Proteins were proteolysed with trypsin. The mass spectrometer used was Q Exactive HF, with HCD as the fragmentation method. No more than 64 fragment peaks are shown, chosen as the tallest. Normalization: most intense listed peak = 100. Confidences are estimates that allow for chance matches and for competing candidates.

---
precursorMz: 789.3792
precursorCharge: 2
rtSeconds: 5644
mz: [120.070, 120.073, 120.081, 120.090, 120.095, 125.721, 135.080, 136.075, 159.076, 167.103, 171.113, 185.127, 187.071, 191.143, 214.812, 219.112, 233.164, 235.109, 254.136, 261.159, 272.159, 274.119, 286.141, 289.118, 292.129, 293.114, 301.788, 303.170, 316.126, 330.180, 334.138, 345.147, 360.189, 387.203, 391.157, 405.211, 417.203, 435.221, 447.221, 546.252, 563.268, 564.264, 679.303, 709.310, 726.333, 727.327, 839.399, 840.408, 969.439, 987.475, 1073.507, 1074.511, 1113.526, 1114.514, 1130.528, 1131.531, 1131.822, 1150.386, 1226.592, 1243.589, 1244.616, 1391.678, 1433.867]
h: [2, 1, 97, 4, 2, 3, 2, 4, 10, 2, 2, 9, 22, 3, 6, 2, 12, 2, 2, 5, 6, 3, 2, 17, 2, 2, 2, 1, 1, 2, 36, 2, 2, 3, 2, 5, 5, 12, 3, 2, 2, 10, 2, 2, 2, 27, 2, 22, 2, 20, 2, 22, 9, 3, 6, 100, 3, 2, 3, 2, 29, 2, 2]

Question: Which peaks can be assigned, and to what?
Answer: 185.127 y1+, 272.159 y2+, 435.221 y3+, 564.264 y4+, 727.327 y5+, 840.408 y6+, 987.475 y7+, 1074.511 y8+, 1131.531 y9+, 1244.616 y10+, 1391.678 y11+, 187.071 b2+, 334.138 b3+, 447.221 b4+, 546.252 y4-H2O+, 709.310 y5-H2O+, 1113.526 y9-H2O+, 1114.514 y9-NH3+, 316.126 b3-H2O+, 159.076 a2+, 171.113 int LG, 219.112 int AF, 233.164 int FL-CO, 235.109 int SF, 261.159 int FL, 274.119 int GSF-H2O, 292.129 int GSF, 293.114 int YE, 405.211 int FLGS, 120.081 Imm-F, 136.075 Imm-Y

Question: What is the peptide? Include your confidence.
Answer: DAFLGSFLYEYSR[Label:13C(6)15N(4)]
How sure: 99%

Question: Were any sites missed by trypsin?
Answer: Zero missed sites.

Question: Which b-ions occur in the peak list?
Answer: b2, b3 and b4.

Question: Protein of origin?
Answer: Albumin (ALB, P02769, Bos taurus), residues 347 to 359.